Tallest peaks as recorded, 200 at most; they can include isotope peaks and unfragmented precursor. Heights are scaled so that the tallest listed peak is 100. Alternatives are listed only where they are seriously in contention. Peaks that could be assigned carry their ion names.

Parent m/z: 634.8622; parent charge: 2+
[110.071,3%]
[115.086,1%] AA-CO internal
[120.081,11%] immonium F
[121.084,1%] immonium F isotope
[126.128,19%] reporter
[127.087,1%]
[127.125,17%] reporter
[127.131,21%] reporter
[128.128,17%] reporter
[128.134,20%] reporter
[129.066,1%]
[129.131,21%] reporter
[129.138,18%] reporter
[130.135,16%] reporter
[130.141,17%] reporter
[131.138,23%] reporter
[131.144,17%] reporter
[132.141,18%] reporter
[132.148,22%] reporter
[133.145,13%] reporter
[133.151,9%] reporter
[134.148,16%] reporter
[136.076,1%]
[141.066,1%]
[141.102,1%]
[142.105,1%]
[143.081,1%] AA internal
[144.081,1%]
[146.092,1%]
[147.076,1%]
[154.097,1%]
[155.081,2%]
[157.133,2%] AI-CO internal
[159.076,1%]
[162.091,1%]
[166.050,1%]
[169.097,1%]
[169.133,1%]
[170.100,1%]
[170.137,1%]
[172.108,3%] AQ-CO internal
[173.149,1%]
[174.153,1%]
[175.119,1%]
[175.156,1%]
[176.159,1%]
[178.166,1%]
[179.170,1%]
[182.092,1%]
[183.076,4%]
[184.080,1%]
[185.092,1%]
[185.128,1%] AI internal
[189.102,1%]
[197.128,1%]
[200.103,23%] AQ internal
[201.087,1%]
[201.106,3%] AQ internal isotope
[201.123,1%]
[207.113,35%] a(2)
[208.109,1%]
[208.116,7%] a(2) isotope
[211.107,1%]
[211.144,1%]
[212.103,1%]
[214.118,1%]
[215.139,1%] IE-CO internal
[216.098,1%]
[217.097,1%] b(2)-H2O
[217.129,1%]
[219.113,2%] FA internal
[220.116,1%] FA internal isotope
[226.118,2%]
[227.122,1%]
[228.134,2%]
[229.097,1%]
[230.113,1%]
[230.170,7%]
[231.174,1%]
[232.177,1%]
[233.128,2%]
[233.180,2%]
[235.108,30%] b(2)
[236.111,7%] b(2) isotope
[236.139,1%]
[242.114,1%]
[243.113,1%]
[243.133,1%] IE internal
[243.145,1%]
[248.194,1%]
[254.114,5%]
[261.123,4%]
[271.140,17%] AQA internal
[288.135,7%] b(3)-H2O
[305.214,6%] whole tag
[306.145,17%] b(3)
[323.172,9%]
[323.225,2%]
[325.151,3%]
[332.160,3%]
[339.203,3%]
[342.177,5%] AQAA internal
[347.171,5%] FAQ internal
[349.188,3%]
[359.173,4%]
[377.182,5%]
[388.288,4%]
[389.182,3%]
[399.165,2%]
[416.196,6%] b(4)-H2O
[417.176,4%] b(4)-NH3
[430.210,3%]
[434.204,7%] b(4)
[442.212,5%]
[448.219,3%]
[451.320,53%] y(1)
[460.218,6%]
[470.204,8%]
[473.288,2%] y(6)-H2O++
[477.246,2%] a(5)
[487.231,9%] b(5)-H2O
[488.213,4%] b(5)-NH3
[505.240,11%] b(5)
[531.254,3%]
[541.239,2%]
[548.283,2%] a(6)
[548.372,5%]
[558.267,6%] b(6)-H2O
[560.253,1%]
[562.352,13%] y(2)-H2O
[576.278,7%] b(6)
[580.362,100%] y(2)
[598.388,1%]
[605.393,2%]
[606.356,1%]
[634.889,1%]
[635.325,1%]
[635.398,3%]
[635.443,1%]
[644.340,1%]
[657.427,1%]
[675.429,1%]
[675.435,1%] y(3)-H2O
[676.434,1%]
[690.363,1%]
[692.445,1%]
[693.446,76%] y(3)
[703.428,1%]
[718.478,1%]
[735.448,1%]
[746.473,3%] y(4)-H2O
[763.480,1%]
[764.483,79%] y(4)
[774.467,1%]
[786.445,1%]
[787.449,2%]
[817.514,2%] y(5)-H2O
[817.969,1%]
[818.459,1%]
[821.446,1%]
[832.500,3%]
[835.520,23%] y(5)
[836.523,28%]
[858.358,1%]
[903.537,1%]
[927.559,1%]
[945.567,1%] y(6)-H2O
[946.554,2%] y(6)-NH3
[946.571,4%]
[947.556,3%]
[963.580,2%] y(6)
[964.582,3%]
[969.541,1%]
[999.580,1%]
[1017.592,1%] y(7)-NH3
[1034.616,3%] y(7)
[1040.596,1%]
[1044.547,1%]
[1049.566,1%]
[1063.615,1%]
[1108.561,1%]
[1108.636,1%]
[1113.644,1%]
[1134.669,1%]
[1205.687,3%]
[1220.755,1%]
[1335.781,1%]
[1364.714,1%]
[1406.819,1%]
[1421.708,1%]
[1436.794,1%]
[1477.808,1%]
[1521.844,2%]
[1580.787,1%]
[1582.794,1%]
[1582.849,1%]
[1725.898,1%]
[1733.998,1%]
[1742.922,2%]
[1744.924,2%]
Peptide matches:
1. SFAQAAIEK[+304.2071] (0.99)
Molecular formula: C51[13C]7H94N12[15N]2O17 | Error: +0.1 ppm | Bond coverage: 7 of 8 | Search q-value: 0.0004

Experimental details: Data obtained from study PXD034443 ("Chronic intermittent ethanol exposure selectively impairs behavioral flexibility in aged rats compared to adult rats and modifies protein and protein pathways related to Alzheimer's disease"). The analysed material came from Rattus norvegicus. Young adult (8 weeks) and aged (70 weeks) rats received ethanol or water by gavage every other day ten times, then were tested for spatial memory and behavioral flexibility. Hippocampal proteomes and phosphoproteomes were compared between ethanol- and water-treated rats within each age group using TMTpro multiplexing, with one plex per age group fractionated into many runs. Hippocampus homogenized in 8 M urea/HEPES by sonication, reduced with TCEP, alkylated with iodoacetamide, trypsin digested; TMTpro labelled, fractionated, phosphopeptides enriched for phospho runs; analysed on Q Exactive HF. Experimental condition: material: hippocampus; time: young adult (8 weeks old at start); tmt mix: ethanol gavage and water gavage rats; fraction: 18. Protein cleavage by trypsin. These spectra were measured on Q Exactive HF.